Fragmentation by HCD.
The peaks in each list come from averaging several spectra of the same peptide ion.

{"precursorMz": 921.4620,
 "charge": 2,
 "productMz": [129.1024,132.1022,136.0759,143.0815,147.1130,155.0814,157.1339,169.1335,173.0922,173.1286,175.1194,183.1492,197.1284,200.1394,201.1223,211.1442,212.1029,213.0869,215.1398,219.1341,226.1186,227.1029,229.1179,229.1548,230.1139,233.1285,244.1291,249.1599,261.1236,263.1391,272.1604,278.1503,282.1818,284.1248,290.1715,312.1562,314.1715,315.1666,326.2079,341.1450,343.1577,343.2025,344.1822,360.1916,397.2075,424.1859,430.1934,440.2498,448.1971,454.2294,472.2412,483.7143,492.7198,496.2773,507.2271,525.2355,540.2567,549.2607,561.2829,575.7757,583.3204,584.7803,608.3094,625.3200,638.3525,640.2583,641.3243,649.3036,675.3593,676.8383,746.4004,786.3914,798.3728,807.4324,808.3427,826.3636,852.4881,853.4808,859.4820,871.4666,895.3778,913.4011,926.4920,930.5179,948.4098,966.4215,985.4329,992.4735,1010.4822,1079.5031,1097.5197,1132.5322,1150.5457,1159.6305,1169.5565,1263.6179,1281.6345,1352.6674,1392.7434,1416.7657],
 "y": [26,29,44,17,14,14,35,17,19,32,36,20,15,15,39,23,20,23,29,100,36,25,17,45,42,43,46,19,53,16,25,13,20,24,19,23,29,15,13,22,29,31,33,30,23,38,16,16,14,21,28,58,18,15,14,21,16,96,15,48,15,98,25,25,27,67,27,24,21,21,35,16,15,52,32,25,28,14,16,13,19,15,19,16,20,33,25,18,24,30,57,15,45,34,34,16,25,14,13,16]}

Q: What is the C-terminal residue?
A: L/I (leucine or isoleucine).

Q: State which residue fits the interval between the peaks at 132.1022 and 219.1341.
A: Taking the difference yields 87.0319, in agreement with serine (S), residue mass 87.0320.

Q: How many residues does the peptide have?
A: Number of residues: 18.

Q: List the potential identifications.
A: LAPYYTDSVSAIAEAASL
Probability correct: 99%
Other possibilities: none found

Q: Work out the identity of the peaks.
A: y1 at 132.10 | y2 at 219.13 | y3 at 290.17 | y6 at 561.28 | b3 at 282.18 | b5 at 608.31 | b9 at 1010.48 | b10 at 1097.52 | b12 at 1281.63 | b13 at 1352.67 | y2-H2O at 201.12 | y3-H2O at 272.16 | y4-H2O at 343.20 | y5-H2O at 472.24 | b9-H2O at 992.47 | b10-H2O at 1079.50 | b11-H2O at 1150.55 | b12-H2O at 1263.62 | a2 at 157.13 | internal-AAS-H2O at 212.10 | internal-AAS at 230.11 | internal-IAE at 314.17 | internal-AEAA at 343.16 | internal-PYY at 424.19 | internal-PYYT at 525.24 | internal-PYYTD at 640.26 | imm. Y at 136.08

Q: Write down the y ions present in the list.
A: y1, y2, y3 and y6.